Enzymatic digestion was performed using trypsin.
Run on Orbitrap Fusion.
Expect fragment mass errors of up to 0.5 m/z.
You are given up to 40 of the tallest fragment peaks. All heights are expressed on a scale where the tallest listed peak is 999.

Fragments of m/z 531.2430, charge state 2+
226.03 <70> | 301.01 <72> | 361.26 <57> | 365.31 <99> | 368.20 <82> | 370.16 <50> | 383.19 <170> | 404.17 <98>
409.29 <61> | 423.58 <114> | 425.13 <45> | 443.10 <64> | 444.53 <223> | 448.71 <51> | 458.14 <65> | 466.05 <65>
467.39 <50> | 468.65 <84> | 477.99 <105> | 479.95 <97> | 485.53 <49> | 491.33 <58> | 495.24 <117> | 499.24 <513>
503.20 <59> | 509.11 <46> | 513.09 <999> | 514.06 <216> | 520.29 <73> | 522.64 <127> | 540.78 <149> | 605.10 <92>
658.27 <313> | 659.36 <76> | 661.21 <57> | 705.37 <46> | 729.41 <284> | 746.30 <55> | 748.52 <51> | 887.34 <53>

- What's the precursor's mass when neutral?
  Applying (m/z − 1.00728) × 2 yields 1060.471 Da.

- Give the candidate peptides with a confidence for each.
  SSSAAGM(ox)AAHR
Confidence: 0.98

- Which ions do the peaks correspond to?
  365.31 y7++ or y3-H2O, 383.19 y3, 404.17 b5, 443.10 b6-H2O, 444.53 y9++ or b10++, 658.27 y6, 659.36 y6 isotope, 661.21 b8-H2O, 729.41 y7

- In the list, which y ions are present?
  y3, y6 and y7.

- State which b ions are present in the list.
  b5.

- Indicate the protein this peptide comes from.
  Uncharacterized protein (KP509_21G006700, A0A8T2S7G4), residues 256 to 266 (other genes whose proteins hold it: 11).

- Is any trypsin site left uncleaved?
  No.